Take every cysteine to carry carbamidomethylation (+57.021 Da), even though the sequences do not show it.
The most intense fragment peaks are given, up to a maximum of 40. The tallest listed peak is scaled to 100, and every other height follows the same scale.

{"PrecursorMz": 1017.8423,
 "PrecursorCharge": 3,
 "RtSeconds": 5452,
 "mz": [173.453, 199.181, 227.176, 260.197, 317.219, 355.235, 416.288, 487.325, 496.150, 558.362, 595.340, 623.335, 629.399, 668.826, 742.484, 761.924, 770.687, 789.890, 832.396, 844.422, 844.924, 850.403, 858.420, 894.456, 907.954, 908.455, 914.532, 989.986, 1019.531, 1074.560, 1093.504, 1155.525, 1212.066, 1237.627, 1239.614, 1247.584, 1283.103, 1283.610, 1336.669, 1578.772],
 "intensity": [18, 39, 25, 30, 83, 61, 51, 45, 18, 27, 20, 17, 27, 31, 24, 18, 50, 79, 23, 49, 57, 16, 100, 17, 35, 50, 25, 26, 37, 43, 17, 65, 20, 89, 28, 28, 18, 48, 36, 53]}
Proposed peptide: ILQMHANNREEIEHVYCGDIAAAVGLK
Conf.: firm, 99%
Modified residues: only the fixed ones; Backbone bonds with an ion: 16 of 26; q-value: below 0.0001
Ion assignments:
ion	m/z
b14²⁺	858.420
y12	1237.627
y3	317.219
b13²⁺	789.890
b19²⁺	1155.525
b3	355.235
b13	1578.772
y4	416.288
b15²⁺ iso1	908.455
b22²⁺ iso1	1283.610
y5	487.325
y11	1074.560
a2	199.181
b15²⁺	907.954
b11²⁺	668.826
y2	260.197
b21²⁺	1247.584
y6	558.362
y7	629.399
y10	914.532
b2	227.176
y8	742.484
a5	595.340
b20²⁺	1212.066
b22²⁺	1283.103
internal YCGD	496.150
b5	623.335

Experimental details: Taxon: Fusobacterium nucleatum subsp. nucleatum ATCC 23726. Conditions of this sample: strain: ATCC 23726; material: cells; genome: NZ_CP028109.1. The proteins underwent trypsin digestion. Spectra were acquired by HCD fragmentation; the instrument was Orbitrap Fusion.